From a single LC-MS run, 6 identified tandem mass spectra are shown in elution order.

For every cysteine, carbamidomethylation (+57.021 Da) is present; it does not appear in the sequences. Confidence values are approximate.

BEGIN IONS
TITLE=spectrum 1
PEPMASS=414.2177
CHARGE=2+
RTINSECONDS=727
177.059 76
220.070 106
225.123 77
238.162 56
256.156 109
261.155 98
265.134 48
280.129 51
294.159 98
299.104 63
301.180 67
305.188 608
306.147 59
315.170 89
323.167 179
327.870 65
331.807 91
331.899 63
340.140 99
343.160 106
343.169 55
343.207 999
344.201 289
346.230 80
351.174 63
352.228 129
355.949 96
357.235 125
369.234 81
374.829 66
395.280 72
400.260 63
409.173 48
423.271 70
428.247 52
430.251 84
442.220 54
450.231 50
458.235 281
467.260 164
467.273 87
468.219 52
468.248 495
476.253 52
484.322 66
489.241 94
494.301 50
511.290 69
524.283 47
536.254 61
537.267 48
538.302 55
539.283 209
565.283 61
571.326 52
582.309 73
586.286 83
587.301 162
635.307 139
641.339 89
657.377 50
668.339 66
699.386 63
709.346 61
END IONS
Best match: (pyro)-QLKDAVNG
Match confidence: 0.90
Mods: cyclisation to pyroglutamate on the N-terminus
Calculated monoisotopic mass: 826.4185 Da
Precursor mass error: +2.9 ppm
Intensity explained: 15%
Explained peaks: {"225.123": "b2", "343.160": "y4-NH3", "450.231": "b4-H2O", "468.248": "b4", "511.290": "a5", "539.283": "b5", "586.286": "y6-NH3"}

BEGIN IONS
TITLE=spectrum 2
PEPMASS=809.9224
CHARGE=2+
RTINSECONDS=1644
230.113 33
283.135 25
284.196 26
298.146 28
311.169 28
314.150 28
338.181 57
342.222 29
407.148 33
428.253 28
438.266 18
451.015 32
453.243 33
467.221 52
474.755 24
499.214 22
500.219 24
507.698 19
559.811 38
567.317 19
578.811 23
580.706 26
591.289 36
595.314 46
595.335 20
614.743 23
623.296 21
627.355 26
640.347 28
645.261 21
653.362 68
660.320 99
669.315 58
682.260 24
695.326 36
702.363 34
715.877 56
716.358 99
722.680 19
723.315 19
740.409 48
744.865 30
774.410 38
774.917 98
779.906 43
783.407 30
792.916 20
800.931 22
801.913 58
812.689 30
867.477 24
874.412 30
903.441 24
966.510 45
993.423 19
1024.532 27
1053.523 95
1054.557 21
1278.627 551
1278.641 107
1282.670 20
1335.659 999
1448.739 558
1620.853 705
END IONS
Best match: AVIGPQSELEKEYR
Match confidence: 0.99
Mods: none
Calculated monoisotopic mass: 1617.8362 Da
Precursor mass error: -3.7 ppm
Intensity explained: 55%
Explained peaks: {"284.196": "b3", "338.181": "y2", "438.266": "b5", "467.221": "y3", "591.289": "y9^2+", "595.314": "y4", "653.362": "b7", "715.877": "y12-H2O^2+", "716.358": "y12-NH3^2+", "774.410": "y13^2+", "800.931": "parent-H2O^2+", "1024.532": "b10", "1053.523": "y8", "1278.627": "y10", "1335.659": "y11", "1448.739": "y12"}

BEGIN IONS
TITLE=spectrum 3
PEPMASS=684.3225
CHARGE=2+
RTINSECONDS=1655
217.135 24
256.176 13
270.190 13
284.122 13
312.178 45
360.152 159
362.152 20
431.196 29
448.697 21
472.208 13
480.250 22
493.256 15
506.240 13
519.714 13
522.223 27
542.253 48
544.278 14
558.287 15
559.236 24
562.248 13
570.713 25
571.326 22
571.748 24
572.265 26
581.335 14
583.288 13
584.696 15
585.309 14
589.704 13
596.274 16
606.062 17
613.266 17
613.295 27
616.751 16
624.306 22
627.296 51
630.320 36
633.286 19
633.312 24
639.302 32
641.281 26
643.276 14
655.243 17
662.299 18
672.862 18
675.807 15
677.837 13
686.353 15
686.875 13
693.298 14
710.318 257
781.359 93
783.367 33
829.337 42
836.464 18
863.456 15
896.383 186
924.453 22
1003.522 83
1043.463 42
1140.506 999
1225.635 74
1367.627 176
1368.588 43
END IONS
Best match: NLPFDAPGEDHR
Match confidence: 0.99
Mods: none
Calculated monoisotopic mass: 1366.6266 Da
Precursor mass error: +2.8 ppm
Intensity explained: 66%
Explained peaks: {"284.122": "int. DAP", "312.178": "y2", "360.152": "int. PFD", "448.697": "y8^2+", "522.223": "y9^2+", "562.248": "y10-NH3^2+", "613.266": "y5", "627.296": "y11^2+", "641.281": "b6-NH3", "675.807": "parent-NH3^2+", "693.298": "y6-NH3", "710.318": "y6", "781.359": "y7", "896.383": "y8", "1043.463": "y9", "1140.506": "y10", "1367.627": "parent"}

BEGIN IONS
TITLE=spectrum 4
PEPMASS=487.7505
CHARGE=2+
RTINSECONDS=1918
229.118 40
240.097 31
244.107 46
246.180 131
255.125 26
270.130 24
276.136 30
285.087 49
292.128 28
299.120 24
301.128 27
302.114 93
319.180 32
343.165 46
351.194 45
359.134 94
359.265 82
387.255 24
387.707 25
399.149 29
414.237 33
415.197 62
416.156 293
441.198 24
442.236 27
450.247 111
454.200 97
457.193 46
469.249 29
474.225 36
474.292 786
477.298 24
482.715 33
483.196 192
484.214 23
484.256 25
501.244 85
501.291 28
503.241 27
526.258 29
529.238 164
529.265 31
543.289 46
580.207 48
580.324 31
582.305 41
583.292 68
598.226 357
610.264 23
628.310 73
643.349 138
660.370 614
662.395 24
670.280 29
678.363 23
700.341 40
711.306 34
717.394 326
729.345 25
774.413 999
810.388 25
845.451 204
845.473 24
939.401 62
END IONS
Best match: EAGGWDLVK
Match confidence: 0.99
Mods: none
Calculated monoisotopic mass: 973.4869 Da
Precursor mass error: -0.5 ppm
Intensity explained: 72%
Explained peaks: {"229.118": "int. DL", "240.097": "b3-H2O", "244.107": "int. GW", "246.180": "y2", "301.128": "int. GGW", "302.114": "int. WD", "359.134": "int. GWD", "359.265": "y3", "387.707": "y7^2+", "415.197": "int. WDL", "416.156": "int. GGWD", "474.292": "y4", "483.196": "b5-H2O", "598.226": "b6-H2O", "643.349": "y5-NH3", "660.370": "y5", "711.306": "b7-H2O", "717.394": "y6", "774.413": "y7", "845.451": "y8"}

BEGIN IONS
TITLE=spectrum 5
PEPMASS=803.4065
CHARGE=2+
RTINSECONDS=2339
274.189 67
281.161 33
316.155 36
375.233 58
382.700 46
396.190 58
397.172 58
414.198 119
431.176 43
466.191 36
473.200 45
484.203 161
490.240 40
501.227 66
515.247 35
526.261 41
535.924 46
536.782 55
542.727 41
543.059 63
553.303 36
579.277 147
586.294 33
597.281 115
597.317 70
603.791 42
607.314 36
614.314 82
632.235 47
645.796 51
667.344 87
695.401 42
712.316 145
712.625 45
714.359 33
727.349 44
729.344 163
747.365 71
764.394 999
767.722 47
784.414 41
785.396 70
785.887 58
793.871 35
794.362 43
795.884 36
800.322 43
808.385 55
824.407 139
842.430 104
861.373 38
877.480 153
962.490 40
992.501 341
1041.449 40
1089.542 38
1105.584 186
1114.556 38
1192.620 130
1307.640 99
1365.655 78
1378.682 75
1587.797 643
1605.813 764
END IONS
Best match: QVADSLDLPYETVR
Match confidence: 0.99
Mods: none
Calculated monoisotopic mass: 1604.8046 Da
Precursor mass error: -3.8 ppm
Intensity explained: 64%
Explained peaks: {"274.189": "y2", "281.161": "b3-H2O", "375.233": "y3", "396.190": "b4-H2O", "397.172": "b4-NH3", "414.198": "b4", "431.176": "int. DSLD", "484.203": "b5-NH3", "501.227": "b5", "553.303": "y9^2+", "597.281": "b6-NH3", "614.314": "b6", "667.344": "y5", "712.316": "b7-NH3", "729.344": "b7", "747.365": "y6-NH3", "764.394": "y6", "824.407": "b8-H2O", "842.430": "b8", "877.480": "y7", "992.501": "y8", "1105.584": "y9", "1192.620": "y10", "1307.640": "y11", "1378.682": "y12", "1605.813": "parent"}

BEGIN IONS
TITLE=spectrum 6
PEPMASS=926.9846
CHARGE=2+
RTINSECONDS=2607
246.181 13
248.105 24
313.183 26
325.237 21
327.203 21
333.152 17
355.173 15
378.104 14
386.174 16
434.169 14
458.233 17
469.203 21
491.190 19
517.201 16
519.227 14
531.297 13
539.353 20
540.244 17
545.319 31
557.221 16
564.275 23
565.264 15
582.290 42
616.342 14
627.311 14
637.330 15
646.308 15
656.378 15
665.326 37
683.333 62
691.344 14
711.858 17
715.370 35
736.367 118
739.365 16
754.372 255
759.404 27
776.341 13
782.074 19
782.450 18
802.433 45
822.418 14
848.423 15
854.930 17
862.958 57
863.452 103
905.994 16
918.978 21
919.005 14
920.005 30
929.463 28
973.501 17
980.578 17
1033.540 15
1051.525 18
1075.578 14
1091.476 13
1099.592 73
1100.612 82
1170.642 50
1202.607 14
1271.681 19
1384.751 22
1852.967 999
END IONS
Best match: AGPQDLTAPTVGEALDAVK
Match confidence: 0.90
Mods: none
Calculated monoisotopic mass: 1851.9578 Da
Precursor mass error: -1.7 ppm
Intensity explained: 67%
Explained peaks: {"246.181": "y2", "469.203": "b5", "545.319": "y5", "564.275": "b6-H2O", "565.264": "b6-NH3", "582.290": "b6", "665.326": "b7-H2O", "683.333": "b7", "736.367": "b8-H2O", "754.372": "b8", "802.433": "y8", "862.958": "y17^2+", "1033.540": "b11-H2O", "1051.525": "b11", "1099.592": "y11", "1170.642": "y12", "1271.681": "y13", "1384.751": "y14", "1852.967": "parent"}

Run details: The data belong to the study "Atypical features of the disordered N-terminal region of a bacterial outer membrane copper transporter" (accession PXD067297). The material is from Caulobacter vibrioides NA1000. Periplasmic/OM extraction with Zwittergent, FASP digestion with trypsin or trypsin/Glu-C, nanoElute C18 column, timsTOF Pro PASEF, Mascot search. Digestion enzyme: trypsin. Instrument for these spectra: timsTOF Pro.